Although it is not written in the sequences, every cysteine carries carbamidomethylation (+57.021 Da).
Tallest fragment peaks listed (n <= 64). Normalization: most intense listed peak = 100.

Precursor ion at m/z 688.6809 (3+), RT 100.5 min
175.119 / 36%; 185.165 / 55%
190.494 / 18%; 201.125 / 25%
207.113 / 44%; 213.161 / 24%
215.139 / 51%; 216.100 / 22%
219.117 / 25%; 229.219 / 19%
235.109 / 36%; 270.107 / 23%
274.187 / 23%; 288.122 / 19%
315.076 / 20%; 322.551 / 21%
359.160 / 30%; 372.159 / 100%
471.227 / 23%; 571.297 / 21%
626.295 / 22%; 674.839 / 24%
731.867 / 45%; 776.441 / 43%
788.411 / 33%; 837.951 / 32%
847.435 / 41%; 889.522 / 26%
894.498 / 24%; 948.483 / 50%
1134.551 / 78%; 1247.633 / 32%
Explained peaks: y1 175.119 | y7 847.435 | y8 948.483 | y10 1134.551 | y11 1247.633 | y12^2 674.839 | y13^2 731.867 | y14^2 788.411 | y15^2 837.951 | b3-H2O 372.159 | b4-H2O 471.227 | a2 215.139 | VI-CO internal 185.165 | VI internal 213.161 | NT internal 216.100
Call: EIM(+15.99)VINTLGETAEDTQKR (prob. 99%)
Modified residues: oxidation on M3
Chemical formula: C85H146N24O33S
Precursor error: +0.2 ppm
Bond coverage: 9 of 17
Taxon: Aquifex aeolicus
Apparently also in the isolation window: ATDAQIGALVMGTK, charge 2, m/z 688.37; its peaks: b3 288.122 | b4 359.160 | y8 776.441 | y9 889.522

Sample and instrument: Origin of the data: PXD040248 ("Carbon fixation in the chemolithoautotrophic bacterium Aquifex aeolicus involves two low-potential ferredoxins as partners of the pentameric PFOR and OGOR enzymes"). The analysed material came from Aquifex aeolicus. Recorded for this sample: strain: VF5; material: cells; medium: SME mineral medium with H2/CO2 and thiosulfate; time: late exponential phase; extract: soluble fraction. The digesting enzyme was trypsin. Instrument and fragmentation method: Q Exactive, HCD.